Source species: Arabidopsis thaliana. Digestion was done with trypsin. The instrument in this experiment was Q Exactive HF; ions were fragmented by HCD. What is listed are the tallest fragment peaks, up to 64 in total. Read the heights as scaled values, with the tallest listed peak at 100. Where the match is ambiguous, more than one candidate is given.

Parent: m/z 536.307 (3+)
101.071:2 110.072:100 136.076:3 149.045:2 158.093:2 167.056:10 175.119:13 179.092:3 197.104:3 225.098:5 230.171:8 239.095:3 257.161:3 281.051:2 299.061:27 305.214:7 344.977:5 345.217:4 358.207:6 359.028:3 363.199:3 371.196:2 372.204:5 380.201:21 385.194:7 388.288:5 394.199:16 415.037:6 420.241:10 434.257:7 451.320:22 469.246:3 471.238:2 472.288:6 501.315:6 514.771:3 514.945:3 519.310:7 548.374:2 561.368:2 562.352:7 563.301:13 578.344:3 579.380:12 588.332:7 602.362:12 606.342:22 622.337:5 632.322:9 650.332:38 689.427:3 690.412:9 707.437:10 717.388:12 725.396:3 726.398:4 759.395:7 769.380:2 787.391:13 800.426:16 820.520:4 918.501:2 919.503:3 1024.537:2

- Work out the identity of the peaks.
  451.320 is y1 +K(tmtpro), 579.380 is y2 +Q, 707.437 is y3 +Q, 820.520 is y4 +I, 434.257 is b1 +(tmtpro)-E, 563.301 is b2 +E, 650.332 is b3 +S, 787.391 is b4 +H, 394.199 is b4(2+), 514.771 is b6(2+) +IQ, 561.368 is y2-H2O, 562.352 is y2-NH3, 689.427 is y3-H2O, 690.412 is y3-NH3, 632.322 is b3-H2O, 769.380 is b4-H2O, 385.194 is b4-H2O(2+), 622.337 is a3, 759.395 is a4, 197.104 is int(SH-CO), 225.098 is int(SH), 101.071 is imm(Q), 110.072 is imm(H), 305.214 is intact tag

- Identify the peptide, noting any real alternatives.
  (tmtpro)-EESHIQQK(tmtpro), probability 99%

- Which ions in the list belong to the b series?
  b1, b2, b3, b4 and b6.

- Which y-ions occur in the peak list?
  y1, y2, y3 and y4.

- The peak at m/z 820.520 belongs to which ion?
  Peak at m/z 820.520, assigned y4: the last 4 residues (IQQK), charge 1+.